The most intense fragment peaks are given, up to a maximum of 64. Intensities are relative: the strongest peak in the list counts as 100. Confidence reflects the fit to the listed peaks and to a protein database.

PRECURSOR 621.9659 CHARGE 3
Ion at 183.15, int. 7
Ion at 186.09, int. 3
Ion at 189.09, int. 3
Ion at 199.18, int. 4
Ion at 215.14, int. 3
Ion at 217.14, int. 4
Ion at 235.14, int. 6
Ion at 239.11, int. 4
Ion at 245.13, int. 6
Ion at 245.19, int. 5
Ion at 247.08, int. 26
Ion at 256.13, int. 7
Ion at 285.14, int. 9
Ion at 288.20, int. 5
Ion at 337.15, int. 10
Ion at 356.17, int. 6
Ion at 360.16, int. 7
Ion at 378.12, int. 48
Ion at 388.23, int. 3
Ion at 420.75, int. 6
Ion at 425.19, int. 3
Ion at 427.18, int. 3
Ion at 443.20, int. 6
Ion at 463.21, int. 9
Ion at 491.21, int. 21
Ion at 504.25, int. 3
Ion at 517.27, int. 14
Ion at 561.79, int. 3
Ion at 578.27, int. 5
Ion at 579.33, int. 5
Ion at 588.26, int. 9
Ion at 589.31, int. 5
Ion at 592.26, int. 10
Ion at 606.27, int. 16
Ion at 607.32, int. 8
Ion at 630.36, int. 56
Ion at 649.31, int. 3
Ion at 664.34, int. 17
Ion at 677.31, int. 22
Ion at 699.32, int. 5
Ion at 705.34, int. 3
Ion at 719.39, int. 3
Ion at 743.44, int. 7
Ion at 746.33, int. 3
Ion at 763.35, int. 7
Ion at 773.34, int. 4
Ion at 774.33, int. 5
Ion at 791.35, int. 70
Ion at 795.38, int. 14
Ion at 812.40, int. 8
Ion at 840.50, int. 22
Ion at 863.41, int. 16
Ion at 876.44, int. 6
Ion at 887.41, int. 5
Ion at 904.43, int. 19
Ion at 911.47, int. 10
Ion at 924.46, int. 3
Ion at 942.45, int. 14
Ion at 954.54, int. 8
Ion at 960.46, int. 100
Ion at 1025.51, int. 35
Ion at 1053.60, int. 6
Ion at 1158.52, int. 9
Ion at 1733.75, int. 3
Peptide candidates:
1. HFASYANLPGTITHGMF 0.99
Modified residues: none | Monoisotopic mass: 1862.8774 Da | Error: -0.8 ppm | Share of listed intensity explained: 49% | Cleavages seen: 11 of 16 | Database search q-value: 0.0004 | Protein: Fatty acid synthase subunit beta (FAS1, P07149) | Organism: Saccharomyces cerevisiae | Precursor neutral mass: 1862.876 Da | Cleavage: one end was not made by the enzyme
Peak identities: 491.21 = y_4 | 592.26 = y_5 | 705.34 = y_6 | 863.41 = y_8 | 960.46 = y_9 | 285.14 = b_2 | 356.17 = b_3 | 443.20 = b_4 | 606.27 = b_5 | 677.31 = b_6 | 791.35 = b_7 | 904.43 = b_8 | 942.45 = y_9-H2O | 425.19 = b_4-H2O | 588.26 = b_5-H2O | 773.34 = b_7-H2O | 774.33 = b_7-NH3 | 887.41 = b_8-NH3 | 578.27 = a_5 | 649.31 = a_6 | 763.35 = a_7 | 876.44 = a_8 | 186.09 = internal-AN | 215.14 = internal-TI | 239.11 = internal-TH | 427.18 = internal-THGM | 607.32 = internal-PGTITH

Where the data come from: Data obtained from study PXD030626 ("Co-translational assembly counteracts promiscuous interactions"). The sample derives from Saccharomyces cerevisiae. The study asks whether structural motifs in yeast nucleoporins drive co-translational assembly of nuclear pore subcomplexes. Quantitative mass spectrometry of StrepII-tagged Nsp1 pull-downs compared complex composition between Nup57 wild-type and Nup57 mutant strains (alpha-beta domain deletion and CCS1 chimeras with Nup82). Sample conditions: material: affinity pull-down eluate. Digestion protease: trypsin. Spectra from Orbitrap Fusion Lumos. Fragment peaks have been charge-reduced to 1+ wherever their charge could be determined.